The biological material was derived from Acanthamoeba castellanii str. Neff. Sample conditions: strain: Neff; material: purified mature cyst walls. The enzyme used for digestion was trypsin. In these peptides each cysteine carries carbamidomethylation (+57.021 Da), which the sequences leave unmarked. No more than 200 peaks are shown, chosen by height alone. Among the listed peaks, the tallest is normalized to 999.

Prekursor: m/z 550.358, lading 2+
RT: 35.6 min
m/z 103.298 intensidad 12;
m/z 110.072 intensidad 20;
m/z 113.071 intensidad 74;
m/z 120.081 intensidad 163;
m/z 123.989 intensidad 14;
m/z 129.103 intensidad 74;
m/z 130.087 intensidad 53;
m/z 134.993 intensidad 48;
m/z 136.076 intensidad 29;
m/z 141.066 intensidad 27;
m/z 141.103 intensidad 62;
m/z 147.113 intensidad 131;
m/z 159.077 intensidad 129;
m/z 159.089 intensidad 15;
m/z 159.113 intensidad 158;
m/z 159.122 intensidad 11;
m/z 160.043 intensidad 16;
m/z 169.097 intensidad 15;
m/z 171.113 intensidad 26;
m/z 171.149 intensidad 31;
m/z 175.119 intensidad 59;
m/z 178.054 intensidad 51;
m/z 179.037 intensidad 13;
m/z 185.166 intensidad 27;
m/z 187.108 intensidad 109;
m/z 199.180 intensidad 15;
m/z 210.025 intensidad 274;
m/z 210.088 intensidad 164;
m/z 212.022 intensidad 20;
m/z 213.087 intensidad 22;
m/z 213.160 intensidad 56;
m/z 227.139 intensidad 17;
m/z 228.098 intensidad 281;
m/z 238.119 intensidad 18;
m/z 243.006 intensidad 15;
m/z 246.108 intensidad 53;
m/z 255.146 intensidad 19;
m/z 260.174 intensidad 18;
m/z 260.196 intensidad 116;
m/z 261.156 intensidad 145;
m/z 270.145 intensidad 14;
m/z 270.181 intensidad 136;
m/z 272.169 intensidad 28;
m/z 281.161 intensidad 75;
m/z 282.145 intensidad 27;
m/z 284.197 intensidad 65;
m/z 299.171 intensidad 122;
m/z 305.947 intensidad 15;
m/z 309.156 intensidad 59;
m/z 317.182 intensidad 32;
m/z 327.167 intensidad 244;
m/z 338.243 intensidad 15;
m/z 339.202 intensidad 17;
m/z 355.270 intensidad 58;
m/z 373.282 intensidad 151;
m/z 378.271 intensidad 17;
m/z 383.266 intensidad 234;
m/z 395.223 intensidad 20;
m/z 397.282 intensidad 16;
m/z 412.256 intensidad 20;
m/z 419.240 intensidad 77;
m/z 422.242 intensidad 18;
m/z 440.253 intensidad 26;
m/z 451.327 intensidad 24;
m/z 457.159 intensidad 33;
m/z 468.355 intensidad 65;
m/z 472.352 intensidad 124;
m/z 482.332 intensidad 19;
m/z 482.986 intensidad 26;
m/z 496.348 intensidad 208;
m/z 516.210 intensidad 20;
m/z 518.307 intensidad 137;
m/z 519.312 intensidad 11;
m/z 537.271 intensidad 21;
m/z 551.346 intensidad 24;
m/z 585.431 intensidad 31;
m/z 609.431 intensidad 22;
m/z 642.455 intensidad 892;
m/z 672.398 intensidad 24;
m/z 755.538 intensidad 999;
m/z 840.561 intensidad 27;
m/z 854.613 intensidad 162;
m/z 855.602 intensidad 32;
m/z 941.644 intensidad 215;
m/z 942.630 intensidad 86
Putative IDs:
  GTSVLGIVLLK	99%
Mods: none | Molecular formula: C51H94N12O14 | Calculated mass: 1098.7012 Da | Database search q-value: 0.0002 | Protein's organism: Acanthamoeba castellanii | Measured neutral mass: 1098.701 Da
Assignments:
129.103,y1-18
130.087,y1-17
141.066,b2-18
147.113,y1
159.077,b2
159.113,int SV-28
169.097,int SV-18
171.113,int LG
185.166,int VL-28
187.108,int SV
213.160,int VL
228.098,b3-18
246.108,b3
260.196,y2
270.181,int VLG
284.197,int LGI
327.167,b4-18
355.270,y3-18
373.282,y3
378.271,y7^2+
383.266,int VLGI
440.253,b5-18
472.352,y4
585.431,y5
642.455,y6
755.538,y7
854.613,y8
941.644,y9